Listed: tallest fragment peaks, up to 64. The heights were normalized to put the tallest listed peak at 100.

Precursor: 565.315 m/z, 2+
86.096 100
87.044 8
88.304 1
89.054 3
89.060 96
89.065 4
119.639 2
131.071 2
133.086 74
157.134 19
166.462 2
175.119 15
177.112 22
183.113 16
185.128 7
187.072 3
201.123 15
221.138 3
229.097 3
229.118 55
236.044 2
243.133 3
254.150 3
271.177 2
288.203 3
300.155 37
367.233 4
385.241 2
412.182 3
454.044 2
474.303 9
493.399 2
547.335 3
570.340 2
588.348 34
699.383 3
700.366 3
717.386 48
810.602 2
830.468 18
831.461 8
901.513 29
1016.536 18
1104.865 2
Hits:
* LDALENSVIR (secure, 99%)
Modified residues: none
Matched intensity: 61%
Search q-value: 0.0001
Precursor neutral mass: 1128.615 Da
Order not fixed by the main ion series: S7-V8
Assignments: 175.119 [y1 +R], 288.203 [y2 +I], 474.303 [y4 +SV], 588.348 [y5 +N], 717.386 [y6 +E], 830.468 [y7 +L], 901.513 [y8 +A], 1016.536 [y9 +D], 229.118 [b2 +LD], 300.155 [b3 +A], 271.177 [y2-NH3], 570.340 [y5-H2O], 699.383 [y6-H2O], 700.366 [y6-NH3], 201.123 [a2], 157.134 [internal AL-CO], 185.128 [internal AL], 187.072 [internal DA], 243.133 [internal LE], 86.096 [L/I immonium]

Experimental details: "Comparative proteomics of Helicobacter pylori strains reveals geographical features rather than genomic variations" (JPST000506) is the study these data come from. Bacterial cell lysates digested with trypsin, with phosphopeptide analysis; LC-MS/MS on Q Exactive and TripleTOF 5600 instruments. The enzyme used for digestion was trypsin.